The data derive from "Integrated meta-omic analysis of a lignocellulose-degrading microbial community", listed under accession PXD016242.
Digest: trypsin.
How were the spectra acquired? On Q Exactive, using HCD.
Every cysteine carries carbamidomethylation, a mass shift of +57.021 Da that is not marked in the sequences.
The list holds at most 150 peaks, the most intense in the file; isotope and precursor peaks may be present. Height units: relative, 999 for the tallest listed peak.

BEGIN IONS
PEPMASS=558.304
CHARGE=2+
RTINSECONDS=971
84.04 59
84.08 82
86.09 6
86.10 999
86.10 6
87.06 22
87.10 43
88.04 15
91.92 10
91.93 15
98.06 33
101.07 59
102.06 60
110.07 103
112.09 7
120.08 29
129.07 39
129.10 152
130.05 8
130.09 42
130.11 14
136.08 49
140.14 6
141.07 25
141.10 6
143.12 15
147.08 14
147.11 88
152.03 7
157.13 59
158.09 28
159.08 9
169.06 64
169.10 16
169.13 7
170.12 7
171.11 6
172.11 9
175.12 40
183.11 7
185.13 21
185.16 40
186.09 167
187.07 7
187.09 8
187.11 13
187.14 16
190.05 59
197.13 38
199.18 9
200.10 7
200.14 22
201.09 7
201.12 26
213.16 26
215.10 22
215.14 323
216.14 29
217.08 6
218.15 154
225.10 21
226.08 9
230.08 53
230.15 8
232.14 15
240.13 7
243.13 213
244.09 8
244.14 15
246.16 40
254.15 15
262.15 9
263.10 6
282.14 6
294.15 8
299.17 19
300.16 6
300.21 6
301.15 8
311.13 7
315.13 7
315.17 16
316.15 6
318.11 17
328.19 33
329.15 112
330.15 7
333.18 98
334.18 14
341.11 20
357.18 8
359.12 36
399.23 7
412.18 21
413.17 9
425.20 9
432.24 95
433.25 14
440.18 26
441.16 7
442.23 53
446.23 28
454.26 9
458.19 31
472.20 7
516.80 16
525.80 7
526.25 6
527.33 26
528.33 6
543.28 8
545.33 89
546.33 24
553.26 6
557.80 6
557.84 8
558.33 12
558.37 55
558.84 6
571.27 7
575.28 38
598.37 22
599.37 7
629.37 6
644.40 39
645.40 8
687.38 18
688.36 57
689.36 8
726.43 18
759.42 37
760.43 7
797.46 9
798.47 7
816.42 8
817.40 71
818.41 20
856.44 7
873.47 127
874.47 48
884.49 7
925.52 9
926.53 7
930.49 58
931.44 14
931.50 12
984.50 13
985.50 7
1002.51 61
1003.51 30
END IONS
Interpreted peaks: 147.11 y(1) +K, 218.15 y(2) +A, 333.18 y(3) +D, 432.24 y(4) +V, 545.33 y(5) +I, 644.40 y(6) +V, 759.42 y(7) +D, 873.47 y(8) +N, 1002.51 y(9) +E, 243.13 b(2) +IE, 357.18 b(3) +N, 472.20 b(4) +D, 571.27 b(5) +V, 129.10 y(1)-H2O, 130.09 y(1)-NH3, 200.14 y(2)-H2O, 201.12 y(2)-NH3, 315.17 y(3)-H2O, 316.15 y(3)-NH3, 856.44 y(8)-NH3, 984.50 y(9)-H2O, 553.26 b(5)-H2O, 215.14 a(2), 543.28 a(5), 159.08 internal DA-CO, 185.16 internal VI-CO, 187.07 internal DA, 187.11 internal DV-CO, 213.16 internal VI, 215.10 internal DV, 226.08 internal EN-H2O, 230.08 internal ND, 244.09 internal EN, 328.19 internal DVI, 329.15 internal NDV, 341.11 internal END-H2O, 359.12 internal END, 399.23 internal IVDA, 442.23 internal NDVI, 458.19 internal ENDV, 84.04 immonium E-H2O, 84.08 immonium K-NH3, 86.10 immonium L/I, 87.06 immonium N, 88.04 immonium D, 102.06 immonium E, 87.10 immonium L/I iso1, 130.11 y(1)-H2O iso1, 216.14 a(2) iso1, 244.14 b(2) iso1, 330.15 internal NDV iso1, 334.18 y(3) iso1, 433.25 y(4) iso1, 546.33 y(5) iso1, 645.40 y(6) iso1, 760.43 y(7) iso1, 874.47 y(8) iso1, 985.50 y(9)-H2O iso1, 1003.51 y(9) iso1
Best candidate: IENDVIVDAK
Reliability: 99%
Not ruled out: nothing close
Theoretical neutral mass: 1114.5870 Da | Matched intensity: 66% | Bond coverage: 9 of 9 | Protein match: FeS cluster assembly scaffold protein NifU (Cthe_0721, A3DDC7) | Location: 44-53